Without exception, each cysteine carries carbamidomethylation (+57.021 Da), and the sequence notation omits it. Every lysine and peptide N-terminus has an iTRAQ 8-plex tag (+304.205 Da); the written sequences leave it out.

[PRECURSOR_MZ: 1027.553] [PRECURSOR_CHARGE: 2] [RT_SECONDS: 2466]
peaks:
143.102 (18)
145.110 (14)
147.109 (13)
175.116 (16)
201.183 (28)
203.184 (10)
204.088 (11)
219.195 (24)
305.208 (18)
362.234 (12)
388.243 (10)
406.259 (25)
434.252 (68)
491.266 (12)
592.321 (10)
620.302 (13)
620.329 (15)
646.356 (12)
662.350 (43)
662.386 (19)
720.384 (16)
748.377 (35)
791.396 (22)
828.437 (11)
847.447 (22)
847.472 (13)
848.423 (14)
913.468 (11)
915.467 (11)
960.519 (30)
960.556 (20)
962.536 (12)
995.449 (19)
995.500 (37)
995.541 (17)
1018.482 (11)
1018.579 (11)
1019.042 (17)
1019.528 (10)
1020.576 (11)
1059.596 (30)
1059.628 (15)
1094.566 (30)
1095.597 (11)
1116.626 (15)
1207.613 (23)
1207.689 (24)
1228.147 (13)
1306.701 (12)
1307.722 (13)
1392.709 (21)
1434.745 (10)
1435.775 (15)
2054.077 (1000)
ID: EGEQVLVGFEGPFVSR
Probability correct: 99%
Elemental formula: C86[13C]7H144N23[15N]O28
Matched intensity: 75%
Backbone bonds with an ion: 10 of 15
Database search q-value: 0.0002
Neutral mass: 2053.091 Da
Assigned peaks: y1 at 175.12, y6 at 662.35, y7 at 791.40, y9 at 995.50, y10 at 1094.57, y12 at 1306.70, y13 at 1434.75, b1 at 434.25, b3 at 620.33, b4 at 748.38, b5 at 847.45, b6 at 960.52, b7 at 1059.60, b8 at 1116.63, b10 at 1392.71, y4-NH3 at 491.27, a1 at 406.26, a3 at 592.32, p-NH3(2+) at 1019.04, p at 2054.08

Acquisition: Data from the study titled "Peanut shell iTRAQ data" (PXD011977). Species of origin: Arachis hypogaea. Sample conditions: run type: fraction series; material: shell; extract: high-pH reversed-phase peptide fraction; itraq channels: mixed treatment conditions. Proteins were subjected to digestion with trypsin. The experiment used TripleTOF 5600 as its mass spectrometer.